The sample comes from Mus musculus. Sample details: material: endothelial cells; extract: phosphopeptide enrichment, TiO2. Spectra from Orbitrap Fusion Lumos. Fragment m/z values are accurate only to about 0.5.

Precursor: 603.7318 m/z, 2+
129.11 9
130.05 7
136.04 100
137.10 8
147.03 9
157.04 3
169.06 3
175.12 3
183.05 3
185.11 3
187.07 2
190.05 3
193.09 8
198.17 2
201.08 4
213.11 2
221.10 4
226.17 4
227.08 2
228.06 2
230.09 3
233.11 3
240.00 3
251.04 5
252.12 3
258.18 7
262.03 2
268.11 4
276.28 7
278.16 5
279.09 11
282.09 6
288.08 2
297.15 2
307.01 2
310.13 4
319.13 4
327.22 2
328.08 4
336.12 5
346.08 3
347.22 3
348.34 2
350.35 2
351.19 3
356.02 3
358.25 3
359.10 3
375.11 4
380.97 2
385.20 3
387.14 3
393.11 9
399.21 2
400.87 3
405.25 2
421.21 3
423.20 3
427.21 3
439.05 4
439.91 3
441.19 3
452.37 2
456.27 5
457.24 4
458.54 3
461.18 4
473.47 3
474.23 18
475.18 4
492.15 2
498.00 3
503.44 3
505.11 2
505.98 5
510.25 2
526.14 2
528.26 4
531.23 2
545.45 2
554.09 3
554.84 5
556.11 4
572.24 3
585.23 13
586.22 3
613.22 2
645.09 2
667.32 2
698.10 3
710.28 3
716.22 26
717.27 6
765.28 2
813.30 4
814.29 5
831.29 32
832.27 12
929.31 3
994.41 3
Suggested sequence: GGYDLES[Phospho]EEK
Match probability: 0.99
Molecular formula: C47H72N11O24P | Theoretical neutral mass: 1205.4489 Da | Mass error: +0.1 ppm | Intensity explained: 46% | Bond coverage: 5 of 9 | Source protein: Proheparin-binding EGF-like growth factor (Hbegf, Q06186) | Precursor neutral mass: 1205.449 Da | Order not shown by the fragments: G1-Y3, L5-E6
Assignments: 147.03 is y1, 405.25 is y3, 572.24 is y4, 814.29 is y6, 929.31 is y7, 278.16 is b3, 393.11 is b4, 129.11 is y1-H2O, 474.23 is y4-H3PO4, 716.22 is y6-H3PO4, 831.29 is y7-H3PO4, 994.41 is y8-H3PO4, 375.11 is b4-H2O, 136.04 is Imm-Y, 475.18 is y4-H3PO4 isotope, 717.27 is y6-H3PO4 isotope, 832.27 is y7-H3PO4 isotope